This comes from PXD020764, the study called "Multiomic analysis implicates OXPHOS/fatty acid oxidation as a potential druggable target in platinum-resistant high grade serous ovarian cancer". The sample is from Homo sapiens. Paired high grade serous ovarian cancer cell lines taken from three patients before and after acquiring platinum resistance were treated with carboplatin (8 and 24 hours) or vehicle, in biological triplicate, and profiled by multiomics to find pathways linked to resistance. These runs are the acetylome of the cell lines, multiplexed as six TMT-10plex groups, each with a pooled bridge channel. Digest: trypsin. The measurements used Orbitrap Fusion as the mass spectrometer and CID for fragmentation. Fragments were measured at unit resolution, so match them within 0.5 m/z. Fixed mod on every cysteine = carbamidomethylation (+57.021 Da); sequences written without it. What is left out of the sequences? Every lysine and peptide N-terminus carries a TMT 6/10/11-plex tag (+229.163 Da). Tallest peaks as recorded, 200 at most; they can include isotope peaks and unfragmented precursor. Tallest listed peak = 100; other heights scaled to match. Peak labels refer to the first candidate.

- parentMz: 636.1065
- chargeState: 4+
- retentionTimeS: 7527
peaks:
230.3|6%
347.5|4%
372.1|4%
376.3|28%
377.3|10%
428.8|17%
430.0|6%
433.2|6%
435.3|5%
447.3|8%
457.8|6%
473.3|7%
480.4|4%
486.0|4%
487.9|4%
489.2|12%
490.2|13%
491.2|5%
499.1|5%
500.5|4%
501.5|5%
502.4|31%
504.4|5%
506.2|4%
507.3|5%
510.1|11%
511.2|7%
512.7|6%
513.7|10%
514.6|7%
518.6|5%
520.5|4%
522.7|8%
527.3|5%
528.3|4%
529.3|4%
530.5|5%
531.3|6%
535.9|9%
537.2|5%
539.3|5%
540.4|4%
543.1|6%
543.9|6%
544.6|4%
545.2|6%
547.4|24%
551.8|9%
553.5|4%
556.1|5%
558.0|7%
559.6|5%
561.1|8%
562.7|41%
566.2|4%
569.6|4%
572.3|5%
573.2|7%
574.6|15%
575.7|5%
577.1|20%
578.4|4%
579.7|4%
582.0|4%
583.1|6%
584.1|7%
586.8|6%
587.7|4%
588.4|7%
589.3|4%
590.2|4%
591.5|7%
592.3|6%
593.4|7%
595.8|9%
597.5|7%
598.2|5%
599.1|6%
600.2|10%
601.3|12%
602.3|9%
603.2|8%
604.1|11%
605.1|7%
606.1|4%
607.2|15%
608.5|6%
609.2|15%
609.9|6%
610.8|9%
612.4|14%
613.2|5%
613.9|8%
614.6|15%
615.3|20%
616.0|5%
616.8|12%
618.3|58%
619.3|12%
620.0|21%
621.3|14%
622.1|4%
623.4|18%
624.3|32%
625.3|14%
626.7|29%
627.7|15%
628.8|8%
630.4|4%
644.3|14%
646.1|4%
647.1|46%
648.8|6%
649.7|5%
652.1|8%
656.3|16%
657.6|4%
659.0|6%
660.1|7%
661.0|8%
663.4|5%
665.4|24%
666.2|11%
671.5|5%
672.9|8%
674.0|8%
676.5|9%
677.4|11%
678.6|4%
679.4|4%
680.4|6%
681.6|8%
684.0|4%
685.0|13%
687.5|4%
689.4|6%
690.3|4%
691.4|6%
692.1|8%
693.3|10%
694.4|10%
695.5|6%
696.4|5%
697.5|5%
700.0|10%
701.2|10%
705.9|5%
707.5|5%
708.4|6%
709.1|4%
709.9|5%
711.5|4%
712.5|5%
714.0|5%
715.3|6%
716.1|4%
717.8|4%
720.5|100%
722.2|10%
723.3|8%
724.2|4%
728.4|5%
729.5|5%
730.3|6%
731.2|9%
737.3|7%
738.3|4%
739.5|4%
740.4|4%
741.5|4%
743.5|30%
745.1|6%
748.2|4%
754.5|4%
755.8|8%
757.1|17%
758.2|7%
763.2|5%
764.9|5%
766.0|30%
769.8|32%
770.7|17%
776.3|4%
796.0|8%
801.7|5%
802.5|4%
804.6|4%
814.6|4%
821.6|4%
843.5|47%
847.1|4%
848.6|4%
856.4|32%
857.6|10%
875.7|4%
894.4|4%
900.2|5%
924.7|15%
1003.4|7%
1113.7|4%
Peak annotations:
m/z 376.3: y1
m/z 490.2: y3
m/z 547.4: y4
m/z 694.4: y5
m/z 618.3: y9^2
m/z 647.1: y10^2
m/z 720.5: y11^2
m/z 769.8: y12^2
m/z 843.5: y13^2
m/z 562.7: y13^3
m/z 644.3: b4
m/z 743.5: b5
m/z 502.4: b7^2
m/z 924.7: b14^2
m/z 676.5: y5-H2O
m/z 677.4: y5-NH3
m/z 856.4: b13^2 or b6
m/z 377.3: y1 13C
m/z 491.2: y3 13C
m/z 678.6: y5-NH3 13C
Peptide: TTPDVIFVFGFRTHFGGGK (confidence 99%)
PTMs: only the fixed ones | Monoisotopic mass: 2540.3946 Da | Error: +0.9 ppm | Matched intensity: 29% | Bonds covered: 11 of 18 | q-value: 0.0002 | Protein: Small ribosomal subunit protein eS24 (RPS24, P62847) | Taxon: Homo sapiens | Stretches of unproven order: T1-D4, F11-H14